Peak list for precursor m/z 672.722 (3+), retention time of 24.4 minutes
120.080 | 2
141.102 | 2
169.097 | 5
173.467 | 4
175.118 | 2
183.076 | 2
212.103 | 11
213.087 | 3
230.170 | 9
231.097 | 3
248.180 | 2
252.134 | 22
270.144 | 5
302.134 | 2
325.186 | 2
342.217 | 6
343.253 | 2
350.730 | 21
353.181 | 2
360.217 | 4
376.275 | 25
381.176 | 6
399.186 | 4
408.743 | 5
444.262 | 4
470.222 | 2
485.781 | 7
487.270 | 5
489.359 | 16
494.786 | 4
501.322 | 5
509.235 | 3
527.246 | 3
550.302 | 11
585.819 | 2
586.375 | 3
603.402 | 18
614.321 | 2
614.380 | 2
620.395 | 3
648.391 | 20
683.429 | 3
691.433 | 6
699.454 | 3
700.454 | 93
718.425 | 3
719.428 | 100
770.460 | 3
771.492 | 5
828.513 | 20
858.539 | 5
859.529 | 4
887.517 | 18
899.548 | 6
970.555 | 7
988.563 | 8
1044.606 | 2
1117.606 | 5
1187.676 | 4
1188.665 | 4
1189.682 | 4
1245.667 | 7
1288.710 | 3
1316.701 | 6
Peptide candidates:
1. (tmt)-IGTFAPATEAGAPNIK(tmt), 99%
Theoretical neutral mass: 2015.1457 Da
Share of listed intensity explained: 83%
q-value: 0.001
Source protein: Glucoamylase (CTHT_0020730, G0S3E5)
Protein's organism: Chaetomium thermophilum
Cleavage: one end was not made by the enzyme
Fragment matches: 719.428 is b(5) | 700.454 is y(4) | 376.275 is y(1) | 252.134 is internal PAT-H2O | 350.730 is y(4)^2+ | 648.391 is b(4) | 828.513 is y(6) | 603.402 is y(3) | 887.517 is b(7) | 489.359 is y(2) | 212.103 is internal PN | 230.170 is whole tag | 988.563 is b(8) | 970.555 is b(8)-H2O | 1245.667 is b(11) | 899.548 is y(7) | 691.433 is a(5) | 342.217 is y(4)-NH3^2+ | 1316.701 is b(12) | 169.097 is internal AP | 270.144 is internal PAT | 1117.606 is b(9) | 501.322 is b(3) | 771.492 is y(5) | 399.186 is internal PATE | 231.097 is internal TE | 586.375 is y(3)-NH3 | 683.429 is y(4)-NH3 | 213.087 is internal TE-H2O | 1288.710 is a(12) | 527.246 is internal PATEAG | 620.395 is a(4) | 343.253 is b(1) | 302.134 is internal ATE | 141.102 is internal AP-CO | 325.186 is internal PNI | 470.222 is internal PATEA | 120.080 is Imm-F

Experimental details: In terms of species, the sample is from Thermochaetoides thermophila. Experimental condition: strain: CGMCC 3.17990; material: mycelium; medium: CCM medium; time: 3 days growth; temperature: 30, 50 and 55 °C mixed in one TMT set; fraction: 14. The peptides come from proteins digested with trypsin. The fragmentation method was HCD, and the measurements were made on Q Exactive Plus.